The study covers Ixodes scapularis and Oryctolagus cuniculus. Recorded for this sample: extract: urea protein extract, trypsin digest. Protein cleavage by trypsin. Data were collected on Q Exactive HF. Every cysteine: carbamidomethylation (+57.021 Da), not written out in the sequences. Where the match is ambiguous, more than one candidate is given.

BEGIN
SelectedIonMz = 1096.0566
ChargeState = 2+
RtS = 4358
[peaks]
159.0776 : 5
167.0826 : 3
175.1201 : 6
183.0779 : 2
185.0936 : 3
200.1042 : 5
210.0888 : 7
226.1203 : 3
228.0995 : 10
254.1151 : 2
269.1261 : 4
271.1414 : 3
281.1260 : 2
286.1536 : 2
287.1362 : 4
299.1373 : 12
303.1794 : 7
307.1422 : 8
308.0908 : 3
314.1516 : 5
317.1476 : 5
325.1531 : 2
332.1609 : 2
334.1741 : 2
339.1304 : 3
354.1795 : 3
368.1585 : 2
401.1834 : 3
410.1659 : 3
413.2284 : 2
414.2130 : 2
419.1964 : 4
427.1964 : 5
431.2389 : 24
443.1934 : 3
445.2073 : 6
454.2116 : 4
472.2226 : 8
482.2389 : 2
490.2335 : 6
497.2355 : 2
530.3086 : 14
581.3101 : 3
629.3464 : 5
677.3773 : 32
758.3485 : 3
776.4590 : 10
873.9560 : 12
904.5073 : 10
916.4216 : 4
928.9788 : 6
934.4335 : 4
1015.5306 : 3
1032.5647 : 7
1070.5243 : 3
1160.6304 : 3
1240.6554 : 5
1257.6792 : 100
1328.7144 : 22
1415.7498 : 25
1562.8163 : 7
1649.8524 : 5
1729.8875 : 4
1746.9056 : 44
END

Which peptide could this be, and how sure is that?
ASSAQPSFSAPQQQVFVQQR - near certain, 99%

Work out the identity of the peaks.
159.0776 (b2) | 167.0826 (internal-PS-H2O) | 175.1201 (y1) | 185.0936 (internal-PS) | 200.1042 (internal-AQ) | 226.1203 (internal-QP) | 228.0995 (b3-H2O) | 269.1261 (internal-SAQ-H2O) | 286.1536 (y2-NH3) | 287.1362 (internal-SAQ) | 299.1373 (b4-H2O) | 303.1794 (y2) | 314.1516 (internal-PSF-H2O) | 317.1476 (b4) | 332.1609 (internal-PSF) | 354.1795 (internal-PQQ) | 413.2284 (y3-H2O) | 414.2130 (y3-NH3) | 419.1964 (internal-PSFS) | 427.1964 (b5-H2O) | 431.2389 (y3) | 445.2073 (b5) | 482.2389 (internal-PQQQ) | 490.2335 (internal-PSFSA) | 530.3086 (y4) | 581.3101 (internal-PQQQV) | 629.3464 (y10++) | 677.3773 (y5) | 758.3485 (b8-H2O) | 873.9560 (y15++) | 904.5073 (y7) | 916.4216 (b10-H2O) | 928.9788 (y16-H2O++) | 934.4335 (b10) | 1015.5306 (y8-NH3) | 1032.5647 (y8) | 1160.6304 (y9) | 1240.6554 (y10-NH3) | 1257.6792 (y10) | 1328.7144 (y11) | 1415.7498 (y12) | 1562.8163 (y13) | 1649.8524 (y14) | 1729.8875 (y15-NH3) | 1746.9056 (y15)